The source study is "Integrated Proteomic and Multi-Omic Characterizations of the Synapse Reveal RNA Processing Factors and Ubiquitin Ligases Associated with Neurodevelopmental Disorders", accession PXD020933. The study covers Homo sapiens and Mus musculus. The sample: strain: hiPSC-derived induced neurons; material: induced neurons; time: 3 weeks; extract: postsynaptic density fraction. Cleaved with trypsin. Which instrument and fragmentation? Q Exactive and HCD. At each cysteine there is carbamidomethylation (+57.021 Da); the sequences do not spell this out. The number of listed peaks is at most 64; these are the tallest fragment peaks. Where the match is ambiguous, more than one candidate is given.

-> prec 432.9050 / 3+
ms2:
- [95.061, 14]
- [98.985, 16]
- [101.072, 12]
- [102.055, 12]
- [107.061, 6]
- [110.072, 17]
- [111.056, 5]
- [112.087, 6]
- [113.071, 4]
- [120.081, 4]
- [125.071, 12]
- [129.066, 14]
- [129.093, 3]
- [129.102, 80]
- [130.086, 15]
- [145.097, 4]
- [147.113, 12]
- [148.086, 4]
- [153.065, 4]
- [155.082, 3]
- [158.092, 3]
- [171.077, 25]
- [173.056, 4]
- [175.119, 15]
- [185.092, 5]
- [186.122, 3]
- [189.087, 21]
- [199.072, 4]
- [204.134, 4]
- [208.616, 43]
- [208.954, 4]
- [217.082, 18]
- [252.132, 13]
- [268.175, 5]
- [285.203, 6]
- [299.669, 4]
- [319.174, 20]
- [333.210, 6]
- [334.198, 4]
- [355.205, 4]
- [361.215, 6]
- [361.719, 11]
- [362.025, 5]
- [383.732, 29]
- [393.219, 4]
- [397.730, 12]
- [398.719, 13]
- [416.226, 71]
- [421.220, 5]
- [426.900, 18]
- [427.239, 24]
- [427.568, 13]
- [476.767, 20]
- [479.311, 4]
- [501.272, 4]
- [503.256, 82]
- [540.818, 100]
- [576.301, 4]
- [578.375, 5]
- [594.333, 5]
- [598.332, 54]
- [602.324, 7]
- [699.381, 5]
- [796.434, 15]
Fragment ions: y1+ 175.119 | y3+ 319.174 | y4+ 416.226 | y4++ 208.616 | y5+ 503.256 | y5++ 252.132 | y6+ 602.324 | y7+ 699.381 | y8+ 796.434 | y8++ 398.719 | y9++ 476.767 | y10++ 540.818 | b2+ 217.082 | b4+ 501.272 | b5+ 598.332 | b5++ 299.669 | b7++ 397.730 | y1-NH3+ 158.092 | b2-H2O+ 199.072 | a2+ 189.087 | precursor-H2O+++ 426.900 | int SP 185.092 | int KR 285.203 | int KRPP 479.311 | Imm-R-NH3 112.087
Likeliest peptide: TDKRPPVSPSGR
Confidence: 95%
Not ruled out: -
Modifications: none
Calculated monoisotopic mass: 1295.6946 Da
Bond coverage: 9 of 11
Species: Homo sapiens
Observed mass: 1295.693 Da
Order not fixed by the main ion series: T1-D2, S10-G11